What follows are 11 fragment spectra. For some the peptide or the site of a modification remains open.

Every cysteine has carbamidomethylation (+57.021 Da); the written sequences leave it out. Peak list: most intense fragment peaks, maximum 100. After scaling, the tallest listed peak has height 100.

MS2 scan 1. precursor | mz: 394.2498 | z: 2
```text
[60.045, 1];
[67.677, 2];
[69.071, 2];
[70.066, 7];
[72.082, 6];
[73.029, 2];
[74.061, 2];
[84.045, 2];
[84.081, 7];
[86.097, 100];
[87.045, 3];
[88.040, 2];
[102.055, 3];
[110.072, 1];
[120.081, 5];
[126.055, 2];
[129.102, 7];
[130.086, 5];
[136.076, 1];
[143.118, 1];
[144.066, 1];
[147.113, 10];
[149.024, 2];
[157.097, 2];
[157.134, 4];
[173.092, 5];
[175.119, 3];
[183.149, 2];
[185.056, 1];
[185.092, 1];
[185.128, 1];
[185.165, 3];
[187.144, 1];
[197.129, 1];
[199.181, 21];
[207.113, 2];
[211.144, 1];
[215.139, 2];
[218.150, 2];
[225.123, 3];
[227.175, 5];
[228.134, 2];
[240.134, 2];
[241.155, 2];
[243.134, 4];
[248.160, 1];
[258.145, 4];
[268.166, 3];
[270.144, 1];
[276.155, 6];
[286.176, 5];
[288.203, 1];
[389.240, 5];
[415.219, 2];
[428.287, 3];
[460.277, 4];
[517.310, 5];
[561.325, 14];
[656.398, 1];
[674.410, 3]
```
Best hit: IITALEK (outside chance, 30%) or ILTALEK (outside chance, 30%) or LLTALEK (outside chance, 30%)
Measured neutral mass: 786.485 Da
Ions assigned under the best match:
86.097,immonium L/I
199.181,a2
561.325,y5
147.113,y1
129.102,y1-H2O
84.081,immonium K-NH3
276.155,y2
389.240,y3
286.176,int. ITA
227.175,b2
130.086,y1-NH3
173.092,int. TA
258.145,y2-H2O
243.134,int. LE
157.134,int. AL-CO
460.277,y4
225.123,int. LE-H2O
674.410,y6
268.166,int. ITA-H2O
102.055,immonium E
415.219,int. TALE
74.061,immonium T
84.045,immonium E-H2O
215.139,int. IT
185.128,int. AL
197.129,int. IT-H2O
187.144,int. IT-CO
656.398,y6-H2O

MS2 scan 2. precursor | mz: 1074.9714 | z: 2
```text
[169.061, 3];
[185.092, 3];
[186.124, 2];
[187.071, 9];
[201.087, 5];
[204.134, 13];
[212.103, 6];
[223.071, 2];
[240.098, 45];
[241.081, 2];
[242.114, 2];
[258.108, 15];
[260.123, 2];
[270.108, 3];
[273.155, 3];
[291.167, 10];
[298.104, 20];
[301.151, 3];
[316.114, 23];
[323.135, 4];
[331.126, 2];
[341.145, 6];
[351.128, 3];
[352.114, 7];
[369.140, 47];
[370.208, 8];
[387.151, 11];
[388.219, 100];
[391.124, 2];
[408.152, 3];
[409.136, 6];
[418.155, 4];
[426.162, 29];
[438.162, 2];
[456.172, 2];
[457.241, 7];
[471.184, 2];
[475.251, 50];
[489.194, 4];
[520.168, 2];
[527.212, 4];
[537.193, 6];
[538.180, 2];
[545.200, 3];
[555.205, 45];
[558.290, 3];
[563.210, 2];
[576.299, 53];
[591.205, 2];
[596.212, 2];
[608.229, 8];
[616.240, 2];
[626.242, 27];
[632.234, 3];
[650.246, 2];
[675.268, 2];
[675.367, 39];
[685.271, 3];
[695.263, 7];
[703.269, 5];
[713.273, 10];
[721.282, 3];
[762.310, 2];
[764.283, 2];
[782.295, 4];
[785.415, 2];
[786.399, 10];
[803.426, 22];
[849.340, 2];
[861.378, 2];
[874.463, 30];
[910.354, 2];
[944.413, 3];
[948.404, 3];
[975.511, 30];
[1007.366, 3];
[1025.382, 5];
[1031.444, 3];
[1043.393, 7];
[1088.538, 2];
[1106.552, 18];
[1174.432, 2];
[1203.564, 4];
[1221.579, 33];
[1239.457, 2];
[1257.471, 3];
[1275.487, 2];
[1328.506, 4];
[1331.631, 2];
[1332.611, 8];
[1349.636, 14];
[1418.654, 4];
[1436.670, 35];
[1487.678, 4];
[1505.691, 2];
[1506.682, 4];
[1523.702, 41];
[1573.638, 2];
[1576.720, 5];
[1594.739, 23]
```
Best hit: [Gln->pyro-Glu]-QQEGEASSQDMTAQVTSPSGK (secure, 99%)
Mods: cyclisation to pyroglutamate on the N-terminus; Measured neutral mass: 2147.928 Da; Order not shown by the fragments: Q1-Q2, G20-K21
Ions assigned:
388.219,y4
576.299,y6
475.251,y5
369.140,b3
240.098,b2
555.205,b5
1523.702,y15
675.367,y7
1436.670,y14
1221.579,y12
975.511,y10
874.463,y9
426.162,b4
626.242,b6
1594.739,y16
316.114,int. EGE
803.426,y8
298.104,int. EGE-H2O
1106.552,y11
258.108,int. QE
1349.636,y13
204.134,y2
387.151,int. EGEA
713.273,b7
291.167,y3
786.399,y8-NH3
187.071,int. EG
370.208,y4-H2O
608.229,b6-H2O
1332.611,y13-NH3
352.114,b3-NH3
695.263,b7-H2O
1043.393,b10
457.241,y5-H2O
537.193,b5-H2O
212.103,a2
409.136,b4-NH3
341.145,a3
201.087,int. EA
1025.382,b10-H2O
1576.720,y16-H2O
1506.682,y15-NH3
418.155,int. SSQD
527.212,a5
782.295,b8-H2O
1418.654,y14-H2O
1203.564,y12-H2O
1328.506,b13-H2O
301.151,int. TAQ
169.061,int. EG-H2O
1257.471,b12-H2O
408.152,b4-H2O
185.092,int. SP
351.128,b3-H2O
273.155,y3-H2O
558.290,y6-H2O
331.126,int. SQD
1573.638,b15
186.124,y2-H2O
910.354,b9-H2O
1088.538,y11-H2O
785.415,y8-H2O
1505.691,y15-H2O
223.071,b2-NH3
242.114,int. PSG
1275.487,b12
1174.432,b11
1331.631,y13-H2O
538.180,b5-NH3

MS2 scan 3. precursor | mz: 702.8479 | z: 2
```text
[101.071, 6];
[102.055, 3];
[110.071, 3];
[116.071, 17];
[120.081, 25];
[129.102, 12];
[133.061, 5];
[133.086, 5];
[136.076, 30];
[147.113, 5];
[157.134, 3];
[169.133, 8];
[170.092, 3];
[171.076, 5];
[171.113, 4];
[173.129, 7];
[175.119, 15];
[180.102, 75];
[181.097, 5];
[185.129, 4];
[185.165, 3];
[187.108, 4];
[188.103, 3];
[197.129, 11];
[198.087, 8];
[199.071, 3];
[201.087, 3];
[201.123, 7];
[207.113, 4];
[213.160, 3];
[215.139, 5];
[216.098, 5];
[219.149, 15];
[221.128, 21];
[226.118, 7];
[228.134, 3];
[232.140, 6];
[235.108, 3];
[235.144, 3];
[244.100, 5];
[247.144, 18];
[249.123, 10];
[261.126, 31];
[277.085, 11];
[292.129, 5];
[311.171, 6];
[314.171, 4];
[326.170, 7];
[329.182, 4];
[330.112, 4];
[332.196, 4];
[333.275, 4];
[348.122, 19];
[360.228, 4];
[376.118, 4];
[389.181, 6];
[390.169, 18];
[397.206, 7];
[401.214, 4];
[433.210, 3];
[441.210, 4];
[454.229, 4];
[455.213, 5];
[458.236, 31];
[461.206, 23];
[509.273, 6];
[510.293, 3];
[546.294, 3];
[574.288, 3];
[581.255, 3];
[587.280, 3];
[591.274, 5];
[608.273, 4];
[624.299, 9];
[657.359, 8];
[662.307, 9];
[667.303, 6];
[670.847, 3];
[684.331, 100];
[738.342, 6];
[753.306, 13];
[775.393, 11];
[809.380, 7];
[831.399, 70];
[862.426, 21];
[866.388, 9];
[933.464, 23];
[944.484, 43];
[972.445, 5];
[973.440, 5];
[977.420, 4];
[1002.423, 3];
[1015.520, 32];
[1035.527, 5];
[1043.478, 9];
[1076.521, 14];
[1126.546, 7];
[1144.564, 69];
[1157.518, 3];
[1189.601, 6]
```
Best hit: LM[Oxidation]EALFPEGPER (secure, 99%)
Mods: oxidation on M2; Protein match: Rho guanine nucleotide exchange factor 2 (Arhgef2, Q60875); Species: Mus musculus; Measured neutral mass: 1403.681 Da; Order not shown by the fragments: L1-M2, P10-E11
Ions assigned:
684.331,y6
831.399,y7
1144.564,y10
944.484,y8
1015.520,y9
458.236,y4
261.126,b2
120.081,immonium F
461.206,b4
348.122,int. M[Oxidation]EA
390.169,b3
175.119,y1
277.085,int. M[Oxidation]E
197.129,b2-CH4SO
657.359,b6-CH4SO
397.206,b4-CH4SO
1126.546,y10-H2O
326.170,b3-CH4SO
667.303,y6-NH3
330.112,int. M[Oxidation]EA-H2O
401.214,y3
185.129,int. AL
332.196,int. ALF
441.210,y4-NH3
314.171,int. EAL
157.134,int. AL-CO
546.294,a5
574.288,b5
433.210,a4
201.087,int. EA
102.055,immonium E
670.847,p-CH4SO 2+
587.280,y5
510.293,b5-CH4SO

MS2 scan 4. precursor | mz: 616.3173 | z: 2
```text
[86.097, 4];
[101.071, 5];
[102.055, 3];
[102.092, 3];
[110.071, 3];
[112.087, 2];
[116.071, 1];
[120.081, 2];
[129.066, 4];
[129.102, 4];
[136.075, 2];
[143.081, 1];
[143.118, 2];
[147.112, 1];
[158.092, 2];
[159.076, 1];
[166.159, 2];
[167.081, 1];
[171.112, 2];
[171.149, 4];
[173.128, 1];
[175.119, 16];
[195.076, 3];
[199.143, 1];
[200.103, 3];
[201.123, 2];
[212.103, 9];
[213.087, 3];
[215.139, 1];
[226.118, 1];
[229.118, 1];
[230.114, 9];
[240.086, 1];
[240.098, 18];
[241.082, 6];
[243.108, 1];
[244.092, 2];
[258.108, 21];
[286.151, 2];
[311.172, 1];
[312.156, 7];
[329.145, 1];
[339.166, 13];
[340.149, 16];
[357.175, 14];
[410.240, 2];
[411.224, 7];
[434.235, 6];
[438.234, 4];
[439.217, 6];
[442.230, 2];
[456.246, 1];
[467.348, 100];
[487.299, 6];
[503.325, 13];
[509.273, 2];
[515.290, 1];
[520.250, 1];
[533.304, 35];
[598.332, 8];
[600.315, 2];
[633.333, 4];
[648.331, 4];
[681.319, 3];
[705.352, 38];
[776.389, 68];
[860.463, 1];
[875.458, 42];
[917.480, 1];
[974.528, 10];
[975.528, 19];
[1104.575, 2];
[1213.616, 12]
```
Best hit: QEVVAGDVGTTR (secure, 99%)
Mods: none; Protein match: Xin actin-binding repeat-containing protein 1 (Xirp1, O70373); Species: Mus musculus; Measured neutral mass: 1230.620 Da; Order not shown by the fragments: Q1-E2, G9-T11
Ions assigned:
776.389,y8
875.458,y9
705.352,y7
533.304,y5
258.108,b2
240.098,b2-H2O
340.149,b3-NH3
175.119,y1
357.175,b3
339.166,b3-H2O
974.528,y10
230.114,a2
434.235,y4
439.217,b4-NH3
241.082,b2-NH3
101.071,a1
648.331,y6
438.234,y9 2+
171.149,int. VV-CO
129.066,int. AG
681.319,b7-H2O
102.055,immonium E
158.092,y1-NH3
171.112,int. VA
201.123,int. EV-CO
509.273,b5-H2O
112.087,immonium R-NH3
143.118,int. VA-CO
244.092,int. AGD
199.143,int. VV
456.246,b4
229.118,int. EV
329.145,int. GDVG
159.076,int. GT
515.290,y5-H2O

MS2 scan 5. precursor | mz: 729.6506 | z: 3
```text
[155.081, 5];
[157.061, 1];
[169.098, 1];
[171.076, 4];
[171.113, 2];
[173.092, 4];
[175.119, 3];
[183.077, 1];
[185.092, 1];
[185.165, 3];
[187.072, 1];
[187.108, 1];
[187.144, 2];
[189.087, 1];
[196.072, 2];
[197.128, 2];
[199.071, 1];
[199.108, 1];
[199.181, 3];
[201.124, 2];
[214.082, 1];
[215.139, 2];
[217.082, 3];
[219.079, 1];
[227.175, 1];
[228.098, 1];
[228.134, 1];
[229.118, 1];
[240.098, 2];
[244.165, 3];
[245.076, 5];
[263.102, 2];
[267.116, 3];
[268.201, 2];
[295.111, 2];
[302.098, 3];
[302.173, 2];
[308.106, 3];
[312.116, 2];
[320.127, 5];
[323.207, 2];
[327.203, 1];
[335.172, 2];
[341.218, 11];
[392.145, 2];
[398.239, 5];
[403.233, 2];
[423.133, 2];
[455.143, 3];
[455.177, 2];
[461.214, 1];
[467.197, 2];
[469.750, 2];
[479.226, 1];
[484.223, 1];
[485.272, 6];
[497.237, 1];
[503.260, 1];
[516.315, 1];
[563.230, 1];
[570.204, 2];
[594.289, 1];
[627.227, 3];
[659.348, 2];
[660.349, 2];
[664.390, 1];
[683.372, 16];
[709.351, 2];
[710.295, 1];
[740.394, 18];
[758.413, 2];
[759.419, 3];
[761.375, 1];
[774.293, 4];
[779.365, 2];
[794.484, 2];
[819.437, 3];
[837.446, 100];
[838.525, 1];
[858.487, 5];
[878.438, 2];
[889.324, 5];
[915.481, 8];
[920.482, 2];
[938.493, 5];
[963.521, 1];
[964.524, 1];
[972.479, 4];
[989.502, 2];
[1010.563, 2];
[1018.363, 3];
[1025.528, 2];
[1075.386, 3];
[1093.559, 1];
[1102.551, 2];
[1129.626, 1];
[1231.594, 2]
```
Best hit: TAM[Oxidation]FCFDEGSSTPGPTSGPPK (secure, 99%)
Mods: oxidation on M3; Protein match: Synaptopodin 2-like protein (Synpo2l, Q8BWB1); Species: Mus musculus; Measured neutral mass: 2185.930 Da; Order not shown by the fragments: T1-A2, P15-T16, P20-K21
Ions assigned:
837.446,y9
740.394,y8
683.372,y7
341.218,y3
485.272,y5
320.127,b3
398.239,y4
155.081,b2-H2O
889.324,b7
938.493,y10
245.076,int. DE
171.076,int. ST-H2O
774.293,b6
173.092,b2
819.437,y9-H2O
455.143,int. M[Oxidation]FC
627.227,b5
217.082,int. DE-CO
308.106,int. FC
302.098,int. DEG
1075.386,b9
267.116,int. M[Oxidation]F-CO
244.165,y2
1018.363,b8
1025.528,y11
467.197,b4
920.482,y10-H2O
171.113,y3 2+
263.102,int. FD
323.207,y3-H2O
423.133,int. CFD
295.111,int. M[Oxidation]F
392.145,int. FDE
455.177,int. FCF
469.750,y10 2+
570.204,int. FCFD
710.295,b6-CH4SO
219.079,int. AM[Oxidation]
199.108,int. TP
189.087,int. ST
563.230,b5-CH4SO
187.072,int. EG
497.237,int. PGPTSG

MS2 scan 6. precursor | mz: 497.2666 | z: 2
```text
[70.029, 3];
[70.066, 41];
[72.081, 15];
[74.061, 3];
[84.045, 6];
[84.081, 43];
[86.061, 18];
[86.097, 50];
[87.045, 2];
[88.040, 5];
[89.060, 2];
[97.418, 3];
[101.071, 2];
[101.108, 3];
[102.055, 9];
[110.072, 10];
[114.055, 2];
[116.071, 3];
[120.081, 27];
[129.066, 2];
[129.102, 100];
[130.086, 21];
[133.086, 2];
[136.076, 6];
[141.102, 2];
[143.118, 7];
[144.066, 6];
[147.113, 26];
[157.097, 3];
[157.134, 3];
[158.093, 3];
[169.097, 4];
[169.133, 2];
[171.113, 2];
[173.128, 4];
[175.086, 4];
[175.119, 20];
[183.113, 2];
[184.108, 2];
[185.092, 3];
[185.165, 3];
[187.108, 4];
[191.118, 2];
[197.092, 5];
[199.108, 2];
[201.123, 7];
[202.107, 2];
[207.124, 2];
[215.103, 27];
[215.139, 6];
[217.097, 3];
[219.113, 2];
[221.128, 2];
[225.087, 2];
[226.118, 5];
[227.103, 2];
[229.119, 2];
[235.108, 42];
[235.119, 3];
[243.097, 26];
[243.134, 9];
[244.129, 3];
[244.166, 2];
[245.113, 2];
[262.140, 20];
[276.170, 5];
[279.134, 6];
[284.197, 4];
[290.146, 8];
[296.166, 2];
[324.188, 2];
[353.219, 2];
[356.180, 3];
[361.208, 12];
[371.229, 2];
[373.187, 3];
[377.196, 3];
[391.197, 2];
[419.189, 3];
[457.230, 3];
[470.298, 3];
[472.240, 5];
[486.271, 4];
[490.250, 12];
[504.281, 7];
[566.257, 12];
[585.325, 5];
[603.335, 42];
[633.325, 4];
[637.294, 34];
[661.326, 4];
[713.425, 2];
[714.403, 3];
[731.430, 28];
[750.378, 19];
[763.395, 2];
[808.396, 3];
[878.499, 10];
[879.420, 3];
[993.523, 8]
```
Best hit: DFKLEVDK (secure, 99%)
Mods: none; Protein match: Filamin A-interacting protein 1-like (Filip1l, Q6P6L0); Species: Mus musculus; Measured neutral mass: 992.519 Da; Order not shown by the fragments: none
Ions assigned:
129.102,y1-H2O
86.097,immonium L/I
84.081,immonium K-NH3
603.335,y5
235.108,a2
731.430,y6
120.081,immonium F
147.113,y1
130.086,y1-NH3
262.140,y2
72.081,immonium V
361.208,y3
490.250,y4
878.499,y7
102.055,immonium E
993.523,p
504.281,b4
84.045,immonium E-H2O
585.325,y5-H2O
88.040,a1
472.240,y4-H2O
486.271,b4-H2O
633.325,b5
244.129,y2-H2O
457.230,int. LEVD
714.403,y6-NH3
101.108,immonium K
373.187,b3-H2O
470.298,int. KLEV
371.229,int. KLE
391.197,b3
713.425,y6-H2O
353.219,int. KLE-H2O
245.113,y2-NH3

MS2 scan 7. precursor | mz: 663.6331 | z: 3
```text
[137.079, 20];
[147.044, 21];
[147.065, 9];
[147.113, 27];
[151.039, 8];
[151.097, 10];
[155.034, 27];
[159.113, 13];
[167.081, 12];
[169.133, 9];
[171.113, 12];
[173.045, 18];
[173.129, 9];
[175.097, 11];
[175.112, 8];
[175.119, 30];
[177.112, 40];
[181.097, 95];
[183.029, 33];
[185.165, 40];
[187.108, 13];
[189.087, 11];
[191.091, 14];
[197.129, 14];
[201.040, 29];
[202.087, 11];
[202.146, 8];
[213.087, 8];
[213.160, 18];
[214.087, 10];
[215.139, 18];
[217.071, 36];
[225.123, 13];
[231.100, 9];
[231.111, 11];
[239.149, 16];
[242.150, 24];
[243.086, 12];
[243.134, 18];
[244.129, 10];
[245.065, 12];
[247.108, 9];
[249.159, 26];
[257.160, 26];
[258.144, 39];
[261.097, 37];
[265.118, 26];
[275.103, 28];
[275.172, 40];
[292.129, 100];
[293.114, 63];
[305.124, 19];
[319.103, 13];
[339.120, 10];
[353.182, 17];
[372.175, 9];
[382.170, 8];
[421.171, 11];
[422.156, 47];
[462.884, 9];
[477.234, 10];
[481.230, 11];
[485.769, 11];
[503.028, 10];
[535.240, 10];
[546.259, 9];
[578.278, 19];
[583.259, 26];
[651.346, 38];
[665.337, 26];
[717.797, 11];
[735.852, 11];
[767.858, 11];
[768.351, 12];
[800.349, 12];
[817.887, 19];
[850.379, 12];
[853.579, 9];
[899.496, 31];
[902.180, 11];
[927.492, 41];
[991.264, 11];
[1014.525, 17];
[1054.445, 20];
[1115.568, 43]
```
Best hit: YQVFM[Oxidation]LHSNM[Oxidation]QTSDQK (probable, 90%)
Mods: oxidation on M5 and oxidation on M10; Measured neutral mass: 1987.877 Da; Order not shown by the fragments: Y1-Q2, V3-H7, S8-Q11
Ions assigned:
292.129,b2
275.172,y2
258.144,y2-NH3
275.103,b2-NH3
147.113,y1
257.160,y2-H2O
1054.445,y9
578.278,y5
800.349,b13 2+
717.797,y12-NH3 2+
477.234,y4

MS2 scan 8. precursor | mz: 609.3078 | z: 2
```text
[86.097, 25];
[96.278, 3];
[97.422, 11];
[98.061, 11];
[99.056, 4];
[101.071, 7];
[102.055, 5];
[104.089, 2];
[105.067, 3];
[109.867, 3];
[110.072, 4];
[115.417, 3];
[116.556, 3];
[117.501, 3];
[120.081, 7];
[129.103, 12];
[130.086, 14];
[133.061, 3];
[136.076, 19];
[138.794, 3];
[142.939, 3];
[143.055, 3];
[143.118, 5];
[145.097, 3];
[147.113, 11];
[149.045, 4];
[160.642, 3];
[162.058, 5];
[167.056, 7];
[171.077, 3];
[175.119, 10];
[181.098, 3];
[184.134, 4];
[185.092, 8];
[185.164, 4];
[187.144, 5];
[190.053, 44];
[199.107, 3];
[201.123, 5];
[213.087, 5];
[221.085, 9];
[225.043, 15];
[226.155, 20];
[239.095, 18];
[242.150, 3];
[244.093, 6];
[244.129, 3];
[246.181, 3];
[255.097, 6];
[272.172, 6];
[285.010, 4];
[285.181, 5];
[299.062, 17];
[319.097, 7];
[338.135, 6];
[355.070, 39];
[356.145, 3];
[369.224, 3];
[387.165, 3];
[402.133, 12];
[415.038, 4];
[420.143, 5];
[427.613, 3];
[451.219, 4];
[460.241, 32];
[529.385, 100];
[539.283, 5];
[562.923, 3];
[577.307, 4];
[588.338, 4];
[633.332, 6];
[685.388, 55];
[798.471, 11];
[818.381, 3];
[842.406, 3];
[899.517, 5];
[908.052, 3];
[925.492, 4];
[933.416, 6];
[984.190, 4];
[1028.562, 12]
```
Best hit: [Acetyl]-M[Oxidation]ETLPKPSEK (secure, 99%)
Mods: acetylation on the N-terminus and oxidation on M1; Protein match: Nucleolar RNA helicase 2 (Ddx21, Q9JIK5); Species: Mus musculus; Measured neutral mass: 1216.601 Da; Order not shown by the fragments: P7-E9
Ions assigned:
685.388,y6
190.053,b1
460.241,y4
86.097,immonium L/I
130.086,y1-NH3
1028.562,y9
129.103,y1-H2O
402.133,b3-H2O
147.113,y1
798.471,y7
319.097,b2
255.097,b2-CH4SO
420.143,b3
539.283,int. PKPSE
162.058,a1
102.055,immonium E
899.517,y8
577.307,p-CH4SO 2+
588.338,y5
356.145,b3-CH4SO

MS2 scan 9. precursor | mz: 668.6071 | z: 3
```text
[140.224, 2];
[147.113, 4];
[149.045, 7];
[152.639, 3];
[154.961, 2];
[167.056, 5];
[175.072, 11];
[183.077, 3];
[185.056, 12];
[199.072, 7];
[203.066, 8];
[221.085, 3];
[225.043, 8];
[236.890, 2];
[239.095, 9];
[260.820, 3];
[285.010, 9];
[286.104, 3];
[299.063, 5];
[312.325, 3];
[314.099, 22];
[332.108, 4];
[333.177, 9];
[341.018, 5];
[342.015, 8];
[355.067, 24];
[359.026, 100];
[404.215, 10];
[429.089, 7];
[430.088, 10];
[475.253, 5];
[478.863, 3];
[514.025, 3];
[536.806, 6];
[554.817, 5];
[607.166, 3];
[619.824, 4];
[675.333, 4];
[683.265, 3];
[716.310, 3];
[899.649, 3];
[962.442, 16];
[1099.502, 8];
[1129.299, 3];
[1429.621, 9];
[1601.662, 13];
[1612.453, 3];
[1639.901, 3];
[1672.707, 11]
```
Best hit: DSEAGDGGSEHGTEEAAAGEK (secure, 99%)
Mods: none; Protein match: Serine/threonine/tyrosine-interacting-like protein 2 (Styxl2, Q148W8); Species: Mus musculus; Measured neutral mass: 2002.799 Da; Order not shown by the fragments: D1-S2, G5-D6, G7-E10, G12-E14, E15-A16, G19-E20
Ions assigned:
314.099,b3-H2O
962.442,y10
1601.662,y17
185.056,b2-H2O
175.072,a2
1672.707,y18
404.215,y4
1429.621,y15
333.177,y3
203.066,b2
1099.502,y11
475.253,y5
332.108,b3
147.113,y1
675.333,y7

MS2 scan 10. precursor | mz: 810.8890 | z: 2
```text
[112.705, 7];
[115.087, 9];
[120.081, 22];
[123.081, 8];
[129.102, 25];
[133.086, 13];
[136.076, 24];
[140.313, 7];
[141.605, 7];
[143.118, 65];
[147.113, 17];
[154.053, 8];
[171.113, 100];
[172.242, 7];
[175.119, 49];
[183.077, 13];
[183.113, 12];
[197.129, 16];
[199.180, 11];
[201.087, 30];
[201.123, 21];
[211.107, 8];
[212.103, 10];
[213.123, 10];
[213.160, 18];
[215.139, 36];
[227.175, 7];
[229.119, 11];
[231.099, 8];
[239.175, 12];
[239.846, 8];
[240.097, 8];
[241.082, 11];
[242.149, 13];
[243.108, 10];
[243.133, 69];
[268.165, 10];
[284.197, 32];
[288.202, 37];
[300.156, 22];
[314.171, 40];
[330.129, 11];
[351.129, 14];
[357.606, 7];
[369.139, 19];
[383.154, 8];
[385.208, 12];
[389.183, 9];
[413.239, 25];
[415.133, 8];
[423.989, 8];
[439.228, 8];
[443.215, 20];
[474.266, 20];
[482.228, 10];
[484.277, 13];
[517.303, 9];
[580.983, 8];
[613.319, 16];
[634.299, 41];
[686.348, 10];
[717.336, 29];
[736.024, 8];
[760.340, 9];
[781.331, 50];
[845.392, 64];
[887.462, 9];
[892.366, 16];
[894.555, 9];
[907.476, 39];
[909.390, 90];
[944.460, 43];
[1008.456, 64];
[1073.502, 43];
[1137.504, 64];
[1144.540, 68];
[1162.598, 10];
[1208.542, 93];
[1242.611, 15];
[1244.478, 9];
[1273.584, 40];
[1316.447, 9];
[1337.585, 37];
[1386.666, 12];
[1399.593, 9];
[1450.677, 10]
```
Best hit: AVLEAEVQM[Oxidation]CGELR (secure, 99%)
Mods: oxidation on M9; Protein match: Beta-galactosidase (lacZ, P00722); Species: Escherichia coli; Measured neutral mass: 1619.763 Da; Order not shown by the fragments: A1-V2, G11-E12
Ions assigned:
171.113,b2
1208.542,y10
909.390,y7
243.133,int. LE
1144.540,y10-CH4SO
143.118,a2
845.392,y7-CH4SO
1137.504,y9
1008.456,y8
781.331,y6
175.119,y1
1073.502,y9-CH4SO
944.460,y8-CH4SO
634.299,y5
1273.584,y11-CH4SO
314.171,int. LEA
288.202,y2
1337.585,y11
215.139,int. LE-CO
284.197,b3
201.087,int. EA
717.336,y6-CH4SO
413.239,b4
300.156,int. AEV
201.123,int. EV-CO
443.215,int. LEAE
474.266,y4
213.160,int. VL
613.319,b6
892.366,y7-NH3
183.077,int. EA-H2O
484.277,b5
1386.666,y12-CH4SO
330.129,int. EAE
229.119,int. EV
1450.677,y12
211.107,int. EV-H2O

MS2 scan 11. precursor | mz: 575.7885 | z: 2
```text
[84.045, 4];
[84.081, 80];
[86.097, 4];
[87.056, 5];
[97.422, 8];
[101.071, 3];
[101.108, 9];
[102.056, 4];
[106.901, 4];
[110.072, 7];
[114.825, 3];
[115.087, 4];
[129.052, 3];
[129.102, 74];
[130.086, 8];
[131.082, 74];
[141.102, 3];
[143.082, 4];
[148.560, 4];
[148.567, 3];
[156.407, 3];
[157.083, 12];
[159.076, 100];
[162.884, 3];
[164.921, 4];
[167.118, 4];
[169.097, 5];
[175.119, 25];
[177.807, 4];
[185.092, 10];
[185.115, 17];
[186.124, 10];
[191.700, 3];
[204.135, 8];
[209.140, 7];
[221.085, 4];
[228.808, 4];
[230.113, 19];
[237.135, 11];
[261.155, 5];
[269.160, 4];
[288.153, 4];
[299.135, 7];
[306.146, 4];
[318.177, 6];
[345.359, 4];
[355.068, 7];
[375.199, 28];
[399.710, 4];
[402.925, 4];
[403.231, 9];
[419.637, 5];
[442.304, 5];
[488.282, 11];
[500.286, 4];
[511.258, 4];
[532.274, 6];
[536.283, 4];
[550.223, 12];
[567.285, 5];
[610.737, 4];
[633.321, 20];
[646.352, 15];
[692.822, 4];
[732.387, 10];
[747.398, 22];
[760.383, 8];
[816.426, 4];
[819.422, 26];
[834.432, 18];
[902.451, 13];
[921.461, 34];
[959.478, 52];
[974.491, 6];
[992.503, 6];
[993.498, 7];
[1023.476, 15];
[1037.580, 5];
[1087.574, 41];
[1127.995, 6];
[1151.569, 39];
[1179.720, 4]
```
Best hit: SAASSTASLGGGKG (secure, 99%)
Mods: none; Protein match: Filamin-A-interacting protein 1 (Filip1, Q9CS72); Species: Mus musculus; Measured neutral mass: 1149.562 Da; Order not shown by the fragments: A7-S8, K13-G14
Ions assigned:
159.076,b2
84.081,immonium K-NH3
131.082,a2
921.461,y11
375.199,y5
747.398,y9
230.113,b3
834.432,y10
646.352,y8
488.282,y6
186.124,y2-H2O
101.108,immonium K
204.135,y2
299.135,b4-H2O
993.498,y12 13C
318.177,y4
992.503,y12
974.491,y12-H2O
532.274,y13 2+
261.155,y3
816.426,y10-H2O
86.097,immonium L/I

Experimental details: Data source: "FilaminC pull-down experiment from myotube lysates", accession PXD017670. The study covers Homo sapiens and Mus musculus. Cleaved with trypsin. Recorded on Q Exactive. Note that fragments of known charge are reported as if singly charged.